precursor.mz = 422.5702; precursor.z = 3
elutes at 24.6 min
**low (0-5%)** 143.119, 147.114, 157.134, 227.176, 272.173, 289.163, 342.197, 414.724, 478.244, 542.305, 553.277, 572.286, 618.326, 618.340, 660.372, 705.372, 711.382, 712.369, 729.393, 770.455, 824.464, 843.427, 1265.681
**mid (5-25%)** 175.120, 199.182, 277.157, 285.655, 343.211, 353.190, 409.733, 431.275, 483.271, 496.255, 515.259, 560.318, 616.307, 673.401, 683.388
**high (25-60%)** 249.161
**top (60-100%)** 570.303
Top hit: HTSLGPLEAK[+57.0215]R, probability 75%; or something else, probability 25%
Identified fragments:
496.255,b5
560.318,y4
343.211,y2-NH3
431.275,y3
175.120,y1
673.401,y5
478.244,b5-H2O
770.455,y6
542.305,y4-H2O

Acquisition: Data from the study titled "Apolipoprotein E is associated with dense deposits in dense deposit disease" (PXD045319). The sample under study is from Homo sapiens. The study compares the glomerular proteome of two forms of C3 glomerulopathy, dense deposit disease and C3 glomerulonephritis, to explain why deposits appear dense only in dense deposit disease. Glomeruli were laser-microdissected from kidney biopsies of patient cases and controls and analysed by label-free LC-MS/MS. The protease here was trypsin.